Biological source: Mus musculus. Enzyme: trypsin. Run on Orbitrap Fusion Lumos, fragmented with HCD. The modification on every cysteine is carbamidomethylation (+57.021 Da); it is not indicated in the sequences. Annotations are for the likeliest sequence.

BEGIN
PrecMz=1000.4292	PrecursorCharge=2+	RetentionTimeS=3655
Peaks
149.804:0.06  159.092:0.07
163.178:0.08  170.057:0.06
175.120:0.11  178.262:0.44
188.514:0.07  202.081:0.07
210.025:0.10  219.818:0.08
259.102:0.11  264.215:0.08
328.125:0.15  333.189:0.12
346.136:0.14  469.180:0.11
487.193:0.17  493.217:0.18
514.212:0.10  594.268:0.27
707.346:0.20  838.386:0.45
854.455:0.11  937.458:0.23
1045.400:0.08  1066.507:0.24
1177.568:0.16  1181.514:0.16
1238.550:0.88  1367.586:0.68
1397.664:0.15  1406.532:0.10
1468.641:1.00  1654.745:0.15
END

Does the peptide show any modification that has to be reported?
No, there is none to report.

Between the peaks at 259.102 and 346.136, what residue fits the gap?
The separation is 87.034, consistent with serine (S) at residue mass 87.032.

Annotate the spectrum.
y1 = 175.120 | y3 = 333.189 | y4 = 493.217 | y5 = 594.268 | y6 = 707.346 | y7 = 838.386 | y8 = 937.458 | y9 = 1066.507 | y10 = 1181.514 | y11 = 1238.550 | y12 = 1367.586 | y13 = 1468.641 | y14 = 1654.745 | b3 = 259.102 | b4 = 346.136 | b4-H2O = 328.125 | b5-H2O = 514.212 | b10-H2O = 1045.400 | int(NS) = 202.081 | immonium W = 159.092

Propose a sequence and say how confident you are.
SGNSWTEGDEVMLTCSAR
Match probability: 0.99
Other candidates: nothing close